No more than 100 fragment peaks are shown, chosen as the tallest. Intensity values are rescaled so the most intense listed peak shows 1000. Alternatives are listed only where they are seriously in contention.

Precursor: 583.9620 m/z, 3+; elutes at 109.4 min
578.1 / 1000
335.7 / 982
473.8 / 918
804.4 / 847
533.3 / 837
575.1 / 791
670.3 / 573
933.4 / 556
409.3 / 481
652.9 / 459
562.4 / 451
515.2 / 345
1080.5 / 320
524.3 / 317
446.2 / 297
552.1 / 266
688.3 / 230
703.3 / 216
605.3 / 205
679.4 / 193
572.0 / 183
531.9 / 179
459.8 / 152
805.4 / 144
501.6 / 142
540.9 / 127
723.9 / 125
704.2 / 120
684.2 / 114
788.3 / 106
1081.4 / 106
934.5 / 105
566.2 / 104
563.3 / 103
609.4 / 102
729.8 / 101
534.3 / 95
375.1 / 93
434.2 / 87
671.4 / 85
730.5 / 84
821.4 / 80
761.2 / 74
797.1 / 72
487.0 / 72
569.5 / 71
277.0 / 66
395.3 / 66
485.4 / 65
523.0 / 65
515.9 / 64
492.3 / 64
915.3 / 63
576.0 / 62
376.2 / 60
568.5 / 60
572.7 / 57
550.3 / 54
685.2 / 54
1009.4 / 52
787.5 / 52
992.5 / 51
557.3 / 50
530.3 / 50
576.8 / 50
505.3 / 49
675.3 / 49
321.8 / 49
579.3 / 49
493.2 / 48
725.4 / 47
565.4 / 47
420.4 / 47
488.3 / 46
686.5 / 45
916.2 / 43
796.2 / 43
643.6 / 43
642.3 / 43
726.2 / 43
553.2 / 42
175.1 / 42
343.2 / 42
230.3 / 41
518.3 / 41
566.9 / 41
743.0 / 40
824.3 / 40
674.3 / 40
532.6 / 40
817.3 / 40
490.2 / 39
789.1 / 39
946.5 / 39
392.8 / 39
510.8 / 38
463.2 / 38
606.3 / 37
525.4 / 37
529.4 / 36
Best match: [+229.1629]-GFVHFETQEAAER (0.99)
PTMs: a TMT 6/10/11-plex tag on the N-terminus | Precursor mass error: -2.5 ppm | Intensity explained: 71% | Cleavages seen: 11 of 12 | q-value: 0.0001 | Species: Rattus norvegicus | Order not shown by the fragments: G1-F2
Annotated peaks:
175.1,y1
335.7,b4²⁺
375.1,y3
409.3,b5²⁺
434.2,b2
446.2,y4
473.8,b6²⁺
505.3,a3
515.2,b7-H2O²⁺ or b3-H2O
524.3,b7²⁺
531.9,y9-H2O²⁺
533.3,b3
534.3,b3+i
540.9,y9²⁺
557.3,y5-H2O
575.1,y5
576.0,y5+i
578.1,p-H2O³⁺
609.4,y10²⁺
652.9,b9²⁺
670.3,b4
671.4,b4+i
679.4,b10-H2O²⁺
688.3,b10²⁺
703.3,y6
704.2,y6+i
723.9,b11²⁺
788.3,b12²⁺
804.4,y7
805.4,y7+i
933.4,y8
934.5,y8+i
946.5,b6
1080.5,y9
1081.4,y9+i

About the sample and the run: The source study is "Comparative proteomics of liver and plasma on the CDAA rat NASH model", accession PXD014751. Source organism: Rattus norvegicus. Peptides were produced with trypsin as the protease. MS instrument: Orbitrap Fusion Lumos | fragmentation: CID. MS2 resolution: low (0.5 m/z tolerance).